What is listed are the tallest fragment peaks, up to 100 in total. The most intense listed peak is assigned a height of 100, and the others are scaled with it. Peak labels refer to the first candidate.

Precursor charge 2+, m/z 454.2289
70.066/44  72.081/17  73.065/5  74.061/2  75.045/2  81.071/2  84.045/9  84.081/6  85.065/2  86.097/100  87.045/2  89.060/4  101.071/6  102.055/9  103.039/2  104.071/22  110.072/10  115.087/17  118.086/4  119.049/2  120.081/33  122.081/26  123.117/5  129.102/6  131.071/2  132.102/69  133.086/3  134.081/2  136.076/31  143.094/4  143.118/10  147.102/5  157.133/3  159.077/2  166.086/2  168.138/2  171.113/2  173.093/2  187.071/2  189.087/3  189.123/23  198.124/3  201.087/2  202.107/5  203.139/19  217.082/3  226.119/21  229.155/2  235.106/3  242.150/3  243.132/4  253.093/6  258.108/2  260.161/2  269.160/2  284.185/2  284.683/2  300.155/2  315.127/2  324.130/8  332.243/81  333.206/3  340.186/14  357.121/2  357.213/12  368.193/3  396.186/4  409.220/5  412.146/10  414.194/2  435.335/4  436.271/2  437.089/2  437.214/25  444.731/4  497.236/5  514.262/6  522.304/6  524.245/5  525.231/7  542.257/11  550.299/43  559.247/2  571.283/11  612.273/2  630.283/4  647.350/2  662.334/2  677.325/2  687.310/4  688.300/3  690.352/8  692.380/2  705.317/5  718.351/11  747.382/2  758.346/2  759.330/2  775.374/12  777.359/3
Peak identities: [(132.10, "y(1) +L"), (203.14, "y(2) +A"), (258.11, "b(2) +QE"), (315.13, "b(3) +G"), (542.26, "b(6) +GGL"), (705.32, "b(7) +Y"), (412.15, "b(5)-NH3"), (524.25, "b(6)-H2O"), (525.23, "b(6)-NH3"), (687.31, "b(7)-H2O"), (758.35, "b(8)-H2O"), (759.33, "b(8)-NH3"), (101.07, "a(1)"), (514.26, "a(6)"), (677.33, "a(7)"), (84.05, "immonium E-H2O"), (86.10, "immonium L/I"), (102.06, "immonium E"), (136.08, "immonium Y")]
Candidates:
#1 QEGGGLYAL 98%
Modified residues: none; Chemical formula: C40H62N10O14; Calculated monoisotopic mass: 906.4447 Da; Intensity explained: 32%; Bonds covered: 5 of 8; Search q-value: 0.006; Source protein: 26S proteasome non-ATPase regulatory subunit 1 (PSMD1, Q99460); Species: Homo sapiens; Precursor neutral mass: 906.443 Da

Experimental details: Taxon: Homo sapiens. Experimental condition: strain: HMy2.C1R transfected with HLA-B*40:02; material: B lymphoblastoid cells; extract: HLA class I-bound peptides (W6/32 immunoaffinity, acid elution). No protease digestion was performed before the peptides were measured. Instrument: Q Exactive; fragmentation: HCD.